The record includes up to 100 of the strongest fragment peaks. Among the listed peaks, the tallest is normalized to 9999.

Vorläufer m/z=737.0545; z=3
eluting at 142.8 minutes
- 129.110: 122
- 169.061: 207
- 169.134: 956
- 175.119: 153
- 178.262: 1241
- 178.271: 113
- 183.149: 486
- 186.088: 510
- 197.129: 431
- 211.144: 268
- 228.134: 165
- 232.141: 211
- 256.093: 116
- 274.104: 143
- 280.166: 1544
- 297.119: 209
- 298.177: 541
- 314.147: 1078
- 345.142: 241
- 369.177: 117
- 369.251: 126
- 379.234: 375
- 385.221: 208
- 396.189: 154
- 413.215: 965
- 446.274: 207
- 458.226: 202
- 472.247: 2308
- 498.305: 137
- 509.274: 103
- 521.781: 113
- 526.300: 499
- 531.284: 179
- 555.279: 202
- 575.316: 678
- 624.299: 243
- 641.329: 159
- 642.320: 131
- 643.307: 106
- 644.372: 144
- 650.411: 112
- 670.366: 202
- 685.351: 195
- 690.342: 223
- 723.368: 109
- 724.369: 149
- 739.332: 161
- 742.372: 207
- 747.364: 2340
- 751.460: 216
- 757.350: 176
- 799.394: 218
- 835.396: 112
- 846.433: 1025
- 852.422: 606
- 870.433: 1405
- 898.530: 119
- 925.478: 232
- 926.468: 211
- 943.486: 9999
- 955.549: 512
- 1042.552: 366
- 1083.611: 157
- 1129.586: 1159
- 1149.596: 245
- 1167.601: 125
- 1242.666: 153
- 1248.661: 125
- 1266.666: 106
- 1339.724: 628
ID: GQQVIDTGAPISVPVGDETLGR
Est. probability: 99%
Formula: C94H157N27O34
Monoisotopic mass: 2208.1386 Da
Intensity explained: 87%
Bonds covered: 19 of 21
Protein: ATP synthase subunit beta (atpD, Q2K3H0)
Taxon: Rhizobium etli
Precursor neutral mass: 2208.142 Da
Order taken from the database: G1-Q2, T19-L20
Ion assignments:
ion	m/z
y9	943.486
y7	747.364
y9^2+	472.247
internal PIS-H2O	280.166
b9	870.433
y11	1129.586
b3	314.147
y8	846.433
b4	413.215
internal VP-CO	169.134
y5	575.316
y13	1339.724
b9-H2O	852.422
internal PIS	298.177
b2	186.088
b5	526.300
internal PI-CO	183.149
internal VP	197.129
y10	1042.552
internal PI	211.144
b12-H2O	1149.596
b6-NH3	624.299
internal DTGA	345.142
y9-H2O	925.478
y6	690.342
b8	799.394
y9-NH3	926.468
y2	232.141
b3-NH3	297.119
a4	385.221
b2-NH3	169.061
b7	742.372
y4	446.274
y13^2+	670.366
internal QV	228.134
b6	641.329
b4-NH3	396.189
y1	175.119
y12	1242.666
b7-H2O	724.369
internal DTG	274.104
a5	498.305
b13-H2O	1248.661
b12	1167.601
internal PVGD	369.177
internal DTG-H2O	256.093
y10^2+	521.781
b13	1266.666
b5-NH3	509.274

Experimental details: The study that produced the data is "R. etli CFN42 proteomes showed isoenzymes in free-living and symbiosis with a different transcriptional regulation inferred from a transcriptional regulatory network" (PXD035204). Sample origin: Rhizobium etli CFN 42. Comparative proteomics of Rhizobium etli CFN42 grown free-living for 6 h in ammonium-succinate minimal medium versus bacteroids isolated from Phaseolus vulgaris nodules at 18 days post-inoculation. Protein profiles were used to identify condition-specific isoenzymes and to infer transcriptional regulatory networks for each state. Sample conditions: strain: CFN42; material: free-living cells; setting: free-living culture; time: 6 h growth; medium: minimal medium with ammonium chloride and succinate. Enzymatic digestion was performed using trypsin. The fragmentation method was HCD, and the measurements were made on LTQ.